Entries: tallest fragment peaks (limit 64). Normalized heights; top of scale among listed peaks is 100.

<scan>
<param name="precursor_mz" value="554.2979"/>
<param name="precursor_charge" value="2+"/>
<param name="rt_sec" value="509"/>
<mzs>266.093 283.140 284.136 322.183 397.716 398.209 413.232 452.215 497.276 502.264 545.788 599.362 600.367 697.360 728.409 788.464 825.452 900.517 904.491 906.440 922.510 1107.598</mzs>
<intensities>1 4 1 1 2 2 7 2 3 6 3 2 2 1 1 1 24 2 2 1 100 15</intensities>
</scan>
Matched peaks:
y5	599.362
y6 +E	728.409
y7 +P	825.452
y7(2+)	413.232
y8 +P	922.510
y9(2+) +A	497.276
b3 +NAP	283.140
y8-H2O	904.491
precursor-NH3(2+)	545.788
internal PPEQ	452.215
Candidate: NAPPEQARPK
Estimated confidence: 99%
Other contenders: none
Modified residues: none; Molecular formula: C47H78N16O15; Precursor error: -1.8 ppm; Bonds covered: 5 of 9; Protein match: Anthranilate synthase component 1 (trpE, A0A0H3C9J6); Protein's organism: Caulobacter vibrioides

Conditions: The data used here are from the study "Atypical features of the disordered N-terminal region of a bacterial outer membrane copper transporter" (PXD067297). Sample species: Caulobacter vibrioides NA1000. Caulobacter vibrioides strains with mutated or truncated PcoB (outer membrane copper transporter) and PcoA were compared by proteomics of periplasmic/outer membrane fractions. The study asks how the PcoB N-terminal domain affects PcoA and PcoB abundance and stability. Sample details: strain: NA1000; medium: PYE. The proteins had been digested by trypsin. The peptides were measured on timsTOF Pro.